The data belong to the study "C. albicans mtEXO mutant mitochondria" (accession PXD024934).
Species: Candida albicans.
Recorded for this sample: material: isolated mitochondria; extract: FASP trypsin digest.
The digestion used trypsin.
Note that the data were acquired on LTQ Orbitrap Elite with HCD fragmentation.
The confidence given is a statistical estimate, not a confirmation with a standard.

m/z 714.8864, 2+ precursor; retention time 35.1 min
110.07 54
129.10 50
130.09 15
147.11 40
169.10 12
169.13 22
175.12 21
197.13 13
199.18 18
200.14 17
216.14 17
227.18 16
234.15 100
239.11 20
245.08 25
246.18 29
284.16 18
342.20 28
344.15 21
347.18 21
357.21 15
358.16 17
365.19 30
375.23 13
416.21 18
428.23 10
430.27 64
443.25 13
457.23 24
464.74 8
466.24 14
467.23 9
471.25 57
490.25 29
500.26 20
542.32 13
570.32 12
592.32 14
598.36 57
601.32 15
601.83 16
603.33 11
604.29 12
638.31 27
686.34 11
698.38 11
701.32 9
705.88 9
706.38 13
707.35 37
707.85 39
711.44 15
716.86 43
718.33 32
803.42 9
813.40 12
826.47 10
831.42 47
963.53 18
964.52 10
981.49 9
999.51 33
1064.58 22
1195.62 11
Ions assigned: 147.11 y1 +K, 234.15 y2 +S, 430.27 y4 +PV, 598.36 y6 +PA, 711.44 y7 +I, 826.47 y8 +D, 963.53 y9 +H, 1064.58 y10 +T, 601.32 y11^2 +H, 365.19 b3 +NLH, 466.24 b4 +T, 718.33 b6 +HD, 831.42 b7 +I, 416.21 b7^2, 464.74 b8^2 +P, 999.51 b9 +A, 500.26 b9^2, 1195.62 b11 +PV, 129.10 y1-H2O, 130.09 y1-NH3, 216.14 y2-H2O, 592.32 y11-H2O^2, 347.18 b3-H2O, 813.40 b7-H2O, 981.49 b9-H2O, 200.14 a2, 803.42 a7, 705.88 precursor-H2O^2, 706.38 precursor-NH3^2, 169.10 internal-PA, 169.13 internal-PV-CO, 197.13 internal-PV, 239.11 internal-HT, 284.16 internal-PVS, 110.07 immonium H, 601.83 y11^2 iso1
Proposed sequence: NLHTHDIPAPVSK
Confidence in the match: firm, 99%
Alternative assignments: -
Modifications: none; Chemical formula: C63H101N19O19; Error: +4.3 ppm; Matched intensity: 61%; Bond coverage: 10 of 12; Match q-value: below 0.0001; Source protein: Dolichyl-phosphate-mannose--protein mannosyltransferase 2 (PMT2, Q5ADM9); Observed mass: 1427.758 Da; Order not fixed by the main ion series: N1-L2, P10-V11